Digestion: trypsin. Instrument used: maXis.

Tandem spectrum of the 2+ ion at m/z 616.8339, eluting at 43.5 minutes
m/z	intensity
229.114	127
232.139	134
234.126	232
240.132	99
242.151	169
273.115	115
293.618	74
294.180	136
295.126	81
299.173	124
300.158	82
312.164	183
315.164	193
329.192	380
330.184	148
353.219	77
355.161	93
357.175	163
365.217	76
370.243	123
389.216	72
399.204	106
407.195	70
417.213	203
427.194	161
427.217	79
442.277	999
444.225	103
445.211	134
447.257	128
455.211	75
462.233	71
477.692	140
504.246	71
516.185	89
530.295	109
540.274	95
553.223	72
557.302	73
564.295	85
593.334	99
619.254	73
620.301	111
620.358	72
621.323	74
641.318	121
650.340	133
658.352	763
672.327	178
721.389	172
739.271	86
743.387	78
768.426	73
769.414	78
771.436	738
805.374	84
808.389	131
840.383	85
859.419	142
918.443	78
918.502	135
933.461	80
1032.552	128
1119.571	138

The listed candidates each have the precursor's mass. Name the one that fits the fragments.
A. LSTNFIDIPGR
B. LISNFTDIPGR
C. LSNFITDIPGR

Candidate C.

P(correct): 0.99
Peak labels: 442.277 (y4+); 658.352 (y6+); 771.436 (y7+); 329.192 (y3+); 315.164 (b3+); 312.164 (y3-NH3+); 1119.571 (y10+); 918.502 (y8+); 445.211 (b4-NH3+); 232.139 (y2+); 1032.552 (y9+); 641.318 (y6-NH3+); 444.225 (b4-H2O+); 540.274 (y5-NH3+); 427.217 (int TDIP); 557.302 (y5+); 462.233 (b4+)